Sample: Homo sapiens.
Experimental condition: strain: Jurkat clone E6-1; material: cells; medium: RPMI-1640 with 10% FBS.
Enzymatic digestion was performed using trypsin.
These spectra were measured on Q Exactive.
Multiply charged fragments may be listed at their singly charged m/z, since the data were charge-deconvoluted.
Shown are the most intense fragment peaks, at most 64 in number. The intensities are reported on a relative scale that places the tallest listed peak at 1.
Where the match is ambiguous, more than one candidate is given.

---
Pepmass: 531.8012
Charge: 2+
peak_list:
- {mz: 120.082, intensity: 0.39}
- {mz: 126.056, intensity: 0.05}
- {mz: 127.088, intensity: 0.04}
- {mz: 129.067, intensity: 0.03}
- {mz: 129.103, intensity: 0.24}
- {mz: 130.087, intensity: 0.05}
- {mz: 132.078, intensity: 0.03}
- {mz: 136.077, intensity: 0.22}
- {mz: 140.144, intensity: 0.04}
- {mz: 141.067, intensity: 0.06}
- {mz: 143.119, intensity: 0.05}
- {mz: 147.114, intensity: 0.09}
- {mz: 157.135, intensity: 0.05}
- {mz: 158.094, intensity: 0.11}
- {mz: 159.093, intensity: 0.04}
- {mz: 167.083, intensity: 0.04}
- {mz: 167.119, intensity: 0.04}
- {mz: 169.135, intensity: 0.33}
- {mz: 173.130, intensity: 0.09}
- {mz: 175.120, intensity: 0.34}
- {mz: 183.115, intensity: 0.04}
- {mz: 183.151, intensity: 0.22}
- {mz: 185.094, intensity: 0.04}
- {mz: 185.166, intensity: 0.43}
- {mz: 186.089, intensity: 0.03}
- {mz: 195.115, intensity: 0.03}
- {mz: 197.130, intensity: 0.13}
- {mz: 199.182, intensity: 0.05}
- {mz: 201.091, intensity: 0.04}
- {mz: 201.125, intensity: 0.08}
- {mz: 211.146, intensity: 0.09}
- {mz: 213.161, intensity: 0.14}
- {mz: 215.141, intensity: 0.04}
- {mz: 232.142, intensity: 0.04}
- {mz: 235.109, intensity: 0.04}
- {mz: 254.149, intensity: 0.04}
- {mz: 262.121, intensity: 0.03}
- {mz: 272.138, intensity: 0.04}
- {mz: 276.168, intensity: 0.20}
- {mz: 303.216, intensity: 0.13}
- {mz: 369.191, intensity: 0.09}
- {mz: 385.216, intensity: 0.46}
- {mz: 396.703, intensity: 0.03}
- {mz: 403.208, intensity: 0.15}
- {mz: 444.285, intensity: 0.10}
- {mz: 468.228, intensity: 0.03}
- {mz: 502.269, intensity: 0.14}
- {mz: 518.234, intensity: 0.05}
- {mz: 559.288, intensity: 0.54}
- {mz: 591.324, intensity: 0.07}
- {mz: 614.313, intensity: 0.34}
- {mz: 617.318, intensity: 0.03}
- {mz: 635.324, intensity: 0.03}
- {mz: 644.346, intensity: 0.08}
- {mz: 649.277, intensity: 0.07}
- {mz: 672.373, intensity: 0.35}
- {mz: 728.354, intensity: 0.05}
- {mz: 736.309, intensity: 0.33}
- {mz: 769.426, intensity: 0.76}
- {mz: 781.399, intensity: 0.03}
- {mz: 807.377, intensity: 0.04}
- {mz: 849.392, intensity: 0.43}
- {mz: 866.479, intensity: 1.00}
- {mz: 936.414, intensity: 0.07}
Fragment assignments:
mz,ion
175.120,y1 +R
276.168,y2 +T
502.269,y4 +PE
559.288,y5 +G
672.373,y6 +L
769.426,y7 +P
385.216,y7++
866.479,y8 +P
197.130,b2 +PV
158.094,y1-NH3
169.135,a2
167.119,internal PP-CO
183.151,internal PL-CO
195.115,internal PP
211.146,internal PL
Possible peptides:
#1 PVPPLGPETR - high, 99%
Calculated mass: 1061.5869 Da
Precursor mass error: +0.8 ppm
Explained intensity: 50%
Backbone bonds with an ion: 7 of 9
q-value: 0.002
Protein match: Ral GTPase-activating protein subunit beta (RALGAPB, Q86X10)
Taxon: Homo sapiens